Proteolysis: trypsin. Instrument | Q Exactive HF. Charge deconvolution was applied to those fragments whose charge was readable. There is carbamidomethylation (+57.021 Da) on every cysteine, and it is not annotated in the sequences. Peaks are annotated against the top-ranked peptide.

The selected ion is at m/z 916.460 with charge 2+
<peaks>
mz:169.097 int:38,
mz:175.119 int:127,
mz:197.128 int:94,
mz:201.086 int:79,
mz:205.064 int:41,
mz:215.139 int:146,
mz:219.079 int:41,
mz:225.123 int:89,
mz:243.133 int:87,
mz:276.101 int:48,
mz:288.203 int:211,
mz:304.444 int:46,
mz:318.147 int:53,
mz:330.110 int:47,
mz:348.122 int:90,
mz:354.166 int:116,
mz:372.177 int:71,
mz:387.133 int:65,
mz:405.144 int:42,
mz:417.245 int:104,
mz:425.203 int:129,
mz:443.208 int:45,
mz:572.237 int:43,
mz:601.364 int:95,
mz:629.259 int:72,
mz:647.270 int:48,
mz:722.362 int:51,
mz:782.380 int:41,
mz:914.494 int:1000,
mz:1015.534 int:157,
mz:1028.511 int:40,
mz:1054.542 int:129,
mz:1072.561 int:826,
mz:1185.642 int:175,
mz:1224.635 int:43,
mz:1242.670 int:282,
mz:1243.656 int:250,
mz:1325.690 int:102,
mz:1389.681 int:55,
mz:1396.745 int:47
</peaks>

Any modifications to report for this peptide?
Yes, the peptide carries oxidation on M5.

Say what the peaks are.
y1 +R = 175.119; y2 +I = 288.203; y3 +E = 417.245; y5 +AI = 601.364; y8 +PSE = 914.494; y9 +T = 1015.534; y10 +G = 1072.561; y11 +L = 1185.642; y12 +G = 1242.670; y13 +M(+15.99) = 1389.681; b2 +EL = 243.133; b3 +E = 372.177; b4 +A = 443.208; b6 +M(+15.99)G = 647.270; y10-H2O = 1054.542; y14-CH4SO = 1396.745; y14-NH3++ = 722.362; b2-H2O = 225.123; b3-H2O = 354.166; b4-H2O = 425.203; b5-H2O = 572.237; b6-H2O = 629.259; a2 = 215.139; int(EA) = 201.086; int(M(+15.99)G) = 205.064; int(AM(+15.99)) = 219.079; int(AM(+15.99)G) = 276.101; int(M(+15.99)GL) = 318.147; int(EAM(+15.99)-H2O) = 330.110; int(EAM(+15.99)) = 348.122; int(EAM(+15.99)G) = 405.144

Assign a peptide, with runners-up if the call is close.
{"ELEAM(+15.99)GLGTPSEAIEIR": "99%"}

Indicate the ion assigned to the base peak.
At m/z 914.494 the ion is y8, which denotes the last 8 residues (PSEAIEIR), charge 1+.

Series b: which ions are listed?
b2, b3, b4 and b6.

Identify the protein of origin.
Isoform 2 of Transforming acidic coiled-coil-containing protein 2 (TACC2, O95359-2), residues 317 to 333.

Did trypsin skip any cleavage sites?
It has none.